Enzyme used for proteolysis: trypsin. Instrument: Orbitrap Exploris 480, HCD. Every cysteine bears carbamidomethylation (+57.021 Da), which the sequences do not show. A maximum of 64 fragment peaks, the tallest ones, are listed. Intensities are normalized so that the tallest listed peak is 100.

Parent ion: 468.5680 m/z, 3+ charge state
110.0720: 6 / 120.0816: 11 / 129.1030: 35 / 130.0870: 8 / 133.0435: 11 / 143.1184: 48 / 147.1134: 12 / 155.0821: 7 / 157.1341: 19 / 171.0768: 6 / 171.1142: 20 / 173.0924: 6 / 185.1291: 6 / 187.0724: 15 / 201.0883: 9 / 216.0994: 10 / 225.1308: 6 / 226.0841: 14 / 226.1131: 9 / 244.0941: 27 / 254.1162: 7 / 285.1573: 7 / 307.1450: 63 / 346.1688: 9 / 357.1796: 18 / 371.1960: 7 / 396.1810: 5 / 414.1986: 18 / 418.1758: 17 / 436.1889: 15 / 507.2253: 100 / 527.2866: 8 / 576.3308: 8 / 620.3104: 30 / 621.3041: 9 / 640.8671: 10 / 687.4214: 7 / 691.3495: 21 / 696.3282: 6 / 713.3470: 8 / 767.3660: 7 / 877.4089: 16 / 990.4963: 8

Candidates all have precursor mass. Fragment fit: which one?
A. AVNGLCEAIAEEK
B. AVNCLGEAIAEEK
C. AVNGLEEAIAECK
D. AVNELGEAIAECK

D, sequence AVNELGEAIAECK. Matched b and y ion counts: 3 for A, 3 for B, 10 for C and 14 for D.

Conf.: 99%
Assignments: 129.1030 y1-H2O; 130.0870 y1-NH3; 133.0435 immonium C(cam); 143.1184 a2; 147.1134 y1; 157.1341 internal AI-CO; 171.1142 b2; 173.0924 internal EA-CO; 185.1291 internal AI; 187.0724 internal GE; 201.0883 internal EA; 216.0994 internal NE-CO; 226.0841 internal NE-H2O; 244.0941 internal NE; 254.1162 y4++; 285.1573 b3; 307.1450 y2; 357.1796 internal NEL; 371.1960 internal LGEA; 414.1986 b4; 418.1758 y3-H2O; 436.1889 y3; 507.2253 y4; 527.2866 b5; 620.3104 y5; 691.3495 y6; 696.3282 b7-NH3; 713.3470 b7; 767.3660 b8-NH3; 877.4089 y8; 990.4963 y9